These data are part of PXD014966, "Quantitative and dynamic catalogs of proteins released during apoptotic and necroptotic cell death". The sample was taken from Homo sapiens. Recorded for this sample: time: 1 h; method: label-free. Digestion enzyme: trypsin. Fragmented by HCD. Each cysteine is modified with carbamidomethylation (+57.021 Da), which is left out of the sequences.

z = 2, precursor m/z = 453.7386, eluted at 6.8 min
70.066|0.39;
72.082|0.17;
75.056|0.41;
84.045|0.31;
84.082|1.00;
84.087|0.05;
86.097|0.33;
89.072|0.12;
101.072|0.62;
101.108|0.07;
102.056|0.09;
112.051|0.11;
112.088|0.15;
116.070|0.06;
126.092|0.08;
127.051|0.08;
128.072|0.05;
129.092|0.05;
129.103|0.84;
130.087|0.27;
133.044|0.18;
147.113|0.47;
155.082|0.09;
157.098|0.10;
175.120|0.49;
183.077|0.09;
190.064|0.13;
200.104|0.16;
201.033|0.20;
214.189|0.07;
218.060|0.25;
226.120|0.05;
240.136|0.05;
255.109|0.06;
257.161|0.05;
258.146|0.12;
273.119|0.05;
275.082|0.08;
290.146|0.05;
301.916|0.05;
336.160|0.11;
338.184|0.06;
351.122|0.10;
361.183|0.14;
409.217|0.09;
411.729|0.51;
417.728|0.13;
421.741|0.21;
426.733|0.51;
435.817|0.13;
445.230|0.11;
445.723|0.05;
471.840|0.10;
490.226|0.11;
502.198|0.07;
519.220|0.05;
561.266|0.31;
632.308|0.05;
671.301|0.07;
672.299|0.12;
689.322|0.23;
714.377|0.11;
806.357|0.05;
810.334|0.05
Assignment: KM[Oxidation]ENIQK [highly likely, 90%]
Modifications: oxidation on M2
Protein's organism: Homo sapiens
Interpreted peaks: {"84.08": "imm K-NH3", "129.10": "y_1-H2O", "101.07": "imm Q", "147.11": "y_1", "86.10": "imm L/I", "84.05": "imm E-H2O", "130.09": "y_1-NH3", "421.74": "p-CH4SO++", "258.15": "y_2-NH3", "445.23": "p-NH3++", "714.38": "y_6-CH4SO", "102.06": "imm E", "101.11": "a_1", "502.20": "b_4-NH3", "519.22": "b_4", "632.31": "b_5", "257.16": "y_2-H2O"}
Probable second peptide in the scan: GCQAEADR (2+, m/z 453.69): y_1 175.12, b_2 218.06, y_2 290.15, y_3 361.18, y_4 490.23, y_5 561.27, y_6 689.32